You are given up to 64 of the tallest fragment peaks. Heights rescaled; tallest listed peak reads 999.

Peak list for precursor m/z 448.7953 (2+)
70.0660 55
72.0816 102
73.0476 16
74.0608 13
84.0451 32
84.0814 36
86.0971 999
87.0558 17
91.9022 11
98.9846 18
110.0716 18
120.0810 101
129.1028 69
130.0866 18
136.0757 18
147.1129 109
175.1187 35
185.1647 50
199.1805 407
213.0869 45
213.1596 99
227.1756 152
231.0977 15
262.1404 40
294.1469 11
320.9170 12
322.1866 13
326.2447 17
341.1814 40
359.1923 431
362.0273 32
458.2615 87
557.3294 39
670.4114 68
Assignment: LLLVVPDK
Estimated confidence: almost certain
Could also be: none found
Calculated mass: 895.5743 Da
Error: +2.0 ppm
Cleavages seen: 6 of 7
Observed mass: 895.576 Da
Order not shown by the fragments: none
Ion assignments:
70.0660 55 Imm-P
72.0816 102 Imm-V
73.0476 16 ?
74.0608 13 ?
84.0451 32 ?
84.0814 36 Imm-K-NH3
86.0971 999 Imm-L/I
87.0558 17 ?
91.9022 11 ?
98.9846 18 ?
110.0716 18 ?
120.0810 101 ?
129.1028 69 y1-H2O
130.0866 18 y1-NH3
136.0757 18 ?
147.1129 109 y1
175.1187 35 ?
185.1647 50 internal-LV-CO
199.1805 407 a2
213.0869 45 internal-PD
213.1596 99 internal-LV
227.1756 152 b2
231.0977 15 ?
262.1404 40 y2
294.1469 11 ?
320.9170 12 ?
322.1866 13 ?
326.2447 17 internal-LLV
341.1814 40 y3-H2O
359.1923 431 y3
362.0273 32 ?
458.2615 87 y4
557.3294 39 y5
670.4114 68 y6

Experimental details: Proteins were subjected to digestion with trypsin. Instrument: Q Exactive HF (fragmentation by HCD).